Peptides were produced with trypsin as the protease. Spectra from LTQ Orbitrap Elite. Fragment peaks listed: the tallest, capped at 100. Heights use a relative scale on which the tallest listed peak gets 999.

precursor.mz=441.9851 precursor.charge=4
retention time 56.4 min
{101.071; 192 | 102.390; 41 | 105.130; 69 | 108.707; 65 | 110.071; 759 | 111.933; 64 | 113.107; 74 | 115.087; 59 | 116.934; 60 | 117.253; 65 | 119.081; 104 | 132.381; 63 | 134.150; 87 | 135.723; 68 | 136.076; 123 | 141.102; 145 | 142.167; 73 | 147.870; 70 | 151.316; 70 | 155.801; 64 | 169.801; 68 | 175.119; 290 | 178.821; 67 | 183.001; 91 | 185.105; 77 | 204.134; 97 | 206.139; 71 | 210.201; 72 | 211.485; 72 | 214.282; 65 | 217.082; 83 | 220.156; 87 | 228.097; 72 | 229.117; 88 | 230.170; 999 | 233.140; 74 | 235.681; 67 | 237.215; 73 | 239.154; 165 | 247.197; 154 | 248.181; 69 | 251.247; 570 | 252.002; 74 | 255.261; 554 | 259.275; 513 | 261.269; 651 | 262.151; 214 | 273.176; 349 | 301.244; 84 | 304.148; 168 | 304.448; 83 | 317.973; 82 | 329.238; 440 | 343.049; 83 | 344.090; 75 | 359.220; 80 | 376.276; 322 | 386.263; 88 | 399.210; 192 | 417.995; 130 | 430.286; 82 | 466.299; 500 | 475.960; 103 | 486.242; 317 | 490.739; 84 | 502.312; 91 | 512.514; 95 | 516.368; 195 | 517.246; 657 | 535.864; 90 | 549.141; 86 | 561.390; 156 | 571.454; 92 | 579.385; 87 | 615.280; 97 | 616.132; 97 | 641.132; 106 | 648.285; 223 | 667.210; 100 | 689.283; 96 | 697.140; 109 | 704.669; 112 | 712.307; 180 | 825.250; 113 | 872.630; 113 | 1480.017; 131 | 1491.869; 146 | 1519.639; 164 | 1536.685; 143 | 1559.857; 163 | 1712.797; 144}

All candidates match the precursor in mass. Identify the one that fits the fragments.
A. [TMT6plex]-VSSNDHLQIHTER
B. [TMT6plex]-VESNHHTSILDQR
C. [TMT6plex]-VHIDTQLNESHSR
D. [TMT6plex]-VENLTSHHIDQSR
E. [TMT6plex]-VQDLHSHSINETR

[TMT6plex]-VHIDTQLNESHSR, labeled C.

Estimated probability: 0.99
Matched peaks: immonium Q (101.071); immonium H (110.071); y1 (175.119); whole tag (230.170); y2 (262.151); a1 (301.244); b1 (329.238); y3 (399.210); b2 (466.299); y4 (486.242); b3 (579.385); y5 (615.280); y6-NH3 (712.307)